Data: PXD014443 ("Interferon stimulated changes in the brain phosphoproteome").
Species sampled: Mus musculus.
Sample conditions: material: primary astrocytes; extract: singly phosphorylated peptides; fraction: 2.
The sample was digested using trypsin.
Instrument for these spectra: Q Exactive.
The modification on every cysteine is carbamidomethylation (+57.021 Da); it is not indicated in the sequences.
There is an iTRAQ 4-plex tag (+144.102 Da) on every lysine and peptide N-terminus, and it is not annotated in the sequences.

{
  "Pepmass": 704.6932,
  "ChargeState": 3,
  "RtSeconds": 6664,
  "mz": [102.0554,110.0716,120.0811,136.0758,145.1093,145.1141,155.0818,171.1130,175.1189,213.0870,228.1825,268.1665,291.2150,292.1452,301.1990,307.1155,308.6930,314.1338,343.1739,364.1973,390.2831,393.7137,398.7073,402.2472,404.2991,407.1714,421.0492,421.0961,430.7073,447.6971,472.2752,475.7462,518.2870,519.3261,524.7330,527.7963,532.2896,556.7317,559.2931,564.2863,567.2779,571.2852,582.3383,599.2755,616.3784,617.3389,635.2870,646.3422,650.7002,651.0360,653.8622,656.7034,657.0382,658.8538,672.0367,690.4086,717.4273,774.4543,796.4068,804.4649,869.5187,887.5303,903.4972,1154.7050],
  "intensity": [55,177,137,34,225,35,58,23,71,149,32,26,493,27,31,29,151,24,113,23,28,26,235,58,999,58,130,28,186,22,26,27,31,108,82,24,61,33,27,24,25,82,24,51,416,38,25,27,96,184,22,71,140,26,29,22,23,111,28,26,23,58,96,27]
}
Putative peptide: M(+15.99)DIDRS(+79.97)PGLLGTPDLK 99%
Formula: C82[13C]6H151N22[15N]2O31PS; Mass error: +0.0 ppm; Explained intensity: 61%; Neutral mass: 2111.058 Da; Stretches of unproven order: I3-D4, R5-G8
Peak annotations: 404.2991 = y2, 291.2150 = y1, 616.3784 = y4, 145.1093 = tag ion, 430.7073 = b6-H3PO4(2+), 308.6930 = y4(2+), 213.0870 = PD internal, 343.1739 = b2-CH4SO, 774.4543 = y6, 519.3261 = y3, 571.2852 = b4-CH4SO, 407.1714 = b2, 155.0818 = PG internal, 887.5303 = y7, 556.7317 = b8(2+), 672.0367 = prec-H3PO4(3+), 292.1452 = b1, 804.4649 = y14-H3PO4(2+), 268.1665 = PGL internal, 635.2870 = b4, 314.1338 = TPD internal, 564.2863 = b9-H3PO4(2+), 717.4273 = y5, 171.1130 = GL internal, 869.5187 = y7-H2O, 690.4086 = y12-H3PO4(2+)